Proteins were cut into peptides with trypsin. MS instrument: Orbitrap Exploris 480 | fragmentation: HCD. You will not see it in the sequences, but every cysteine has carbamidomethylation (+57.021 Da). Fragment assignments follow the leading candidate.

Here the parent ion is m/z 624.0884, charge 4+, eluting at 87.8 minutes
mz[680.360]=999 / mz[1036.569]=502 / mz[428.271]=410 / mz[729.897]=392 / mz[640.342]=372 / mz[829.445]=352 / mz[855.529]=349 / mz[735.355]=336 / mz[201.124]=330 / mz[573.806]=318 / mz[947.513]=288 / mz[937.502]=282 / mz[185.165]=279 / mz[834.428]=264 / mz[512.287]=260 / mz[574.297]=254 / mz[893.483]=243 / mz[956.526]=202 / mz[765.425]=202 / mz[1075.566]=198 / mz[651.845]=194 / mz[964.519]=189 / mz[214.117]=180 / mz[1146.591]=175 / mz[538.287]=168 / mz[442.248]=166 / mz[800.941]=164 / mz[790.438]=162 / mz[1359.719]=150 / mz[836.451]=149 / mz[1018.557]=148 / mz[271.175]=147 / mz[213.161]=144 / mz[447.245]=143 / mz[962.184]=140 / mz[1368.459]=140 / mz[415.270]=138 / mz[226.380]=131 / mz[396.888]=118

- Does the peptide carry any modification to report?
  No, nothing to report.

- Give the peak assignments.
  680.360 [y_14++], 729.897 [y_15++], 640.342 [b_9], 829.445 [y_18++], 735.355 [y_6], 573.806 [y_11++], 947.513 [y_8], 185.165 [int. LV-CO], 834.428 [y_7], 512.287 [b_7], 893.483 [b_12], 765.425 [y_16++], 1075.566 [y_10], 651.845 [y_13++], 964.519 [b_13], 214.117 [b_3], 1146.591 [y_11], 538.287 [y_10++], 800.941 [y_17++], 1359.719 [y_14], 836.451 [b_11], 1018.557 [y_9], 213.161 [int. LV]

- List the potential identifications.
  AAAGGLAAGPVGAAVGGVAGALVGHEHQK (prob. 99%)

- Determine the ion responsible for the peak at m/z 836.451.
  The ion b_11 gives the peak at m/z 836.451; it corresponds to the first 11 residues (AAAGGLAAGPV), charge 1+.

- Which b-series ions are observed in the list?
  b3, b7, b9, b11, b12 and b13.

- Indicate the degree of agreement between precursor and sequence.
  Calc. m/z 624.0885, error -0.1 ppm.